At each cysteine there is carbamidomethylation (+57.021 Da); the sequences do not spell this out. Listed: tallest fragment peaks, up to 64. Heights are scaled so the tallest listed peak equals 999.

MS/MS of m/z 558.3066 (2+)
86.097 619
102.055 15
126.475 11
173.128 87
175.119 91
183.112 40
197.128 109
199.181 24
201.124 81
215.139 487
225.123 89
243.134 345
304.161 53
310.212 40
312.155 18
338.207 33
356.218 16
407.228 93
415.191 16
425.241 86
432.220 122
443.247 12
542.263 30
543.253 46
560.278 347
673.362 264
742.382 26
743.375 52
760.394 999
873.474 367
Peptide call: ELISLQQER (very strong, 99%)
Modified residues: none
Bonds covered: 7 of 8
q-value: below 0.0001
Protein: Helicase C-terminal domain-containing protein (SMACR_04070, A0A8S8ZMF1)
Residues: 271-279
Protein's organism: Sordaria macrospora
Precursor neutral mass: 1114.599 Da
Marked peaks: 86.097 immonium L/I, 102.055 a1, 173.128 internal-IS-28, 175.119 y1, 183.112 internal-IS-18, 201.124 internal-IS, 215.139 a2, 225.123 b2-18, 243.134 b2, 304.161 y2, 338.207 b3-18, 356.218 b3, 415.191 y3-17, 425.241 b4-18, 432.220 y3, 443.247 b4, 542.263 y4-18, 543.253 y4-17, 560.278 y4, 673.362 y5, 742.382 y6-18, 743.375 y6-17, 760.394 y6, 873.474 y7

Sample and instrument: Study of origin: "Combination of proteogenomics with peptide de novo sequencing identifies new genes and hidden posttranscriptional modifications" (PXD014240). The sample was taken from Sordaria macrospora. The sample: strain: R19027 (wild type); genotype: wild type; genome: PRJNA391581; material: mycelium; time: 7 days; medium: BMM liquid medium; method: trypsin digestion, pH 8. The sample was digested using trypsin.